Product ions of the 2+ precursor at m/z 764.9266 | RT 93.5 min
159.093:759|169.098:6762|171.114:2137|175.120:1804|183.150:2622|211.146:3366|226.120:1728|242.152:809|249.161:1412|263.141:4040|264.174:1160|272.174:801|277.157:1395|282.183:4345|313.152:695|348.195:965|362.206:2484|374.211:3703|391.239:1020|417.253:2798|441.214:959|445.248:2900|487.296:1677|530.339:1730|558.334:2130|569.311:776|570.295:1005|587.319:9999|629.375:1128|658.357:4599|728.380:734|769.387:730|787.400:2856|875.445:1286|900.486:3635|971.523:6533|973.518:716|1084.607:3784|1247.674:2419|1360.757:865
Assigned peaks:
| m/z | ion |
|---|---|
| 587.319 | y(5) |
| 169.098 | b(2) |
| 971.523 | y(9) |
| 658.357 | y(6) |
| 282.183 | b(3) |
| 1084.607 | y(10) |
| 374.211 | PLY internal |
| 900.486 | y(8) |
| 211.146 | PL internal |
| 445.248 | b(4) |
| 787.400 | y(7) |
| 417.253 | a(4) |
| 183.150 | PL-CO internal |
| 362.206 | y(3) |
| 1247.674 | y(11) |
| 558.334 | b(5) |
| 530.339 | a(5) |
| 226.120 | PQ internal |
| 487.296 | PLYL internal |
| 249.161 | LY-CO internal |
| 277.157 | LY internal |
| 264.174 | b(3)-H2O |
| 629.375 | b(6) |
| 570.295 | y(5)-NH3 |
| 348.195 | YLA internal |
| 441.214 | PQSQ internal |
| 1360.757 | y(12) |
| 569.311 | y(5)-H2O |
| 769.387 | y(7)-H2O |
| 313.152 | PQS internal |
ID: APLYLALEAPQSQK
Assignment confidence: 99%
Modifications: none; Formula: C70H113N17O21; Bonds covered: 9 of 13; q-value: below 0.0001; Organism: Bombyx mori; Precursor neutral mass: 1527.839 Da; Order not shown by the fragments: A1-P2, P10-Q11, S12-K14

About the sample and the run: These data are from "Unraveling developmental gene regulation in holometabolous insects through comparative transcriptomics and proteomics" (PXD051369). Origin (species): Bombyx mori. Proteins were digested with trypsin. Run on Orbitrap Exploris 480, fragmented with HCD.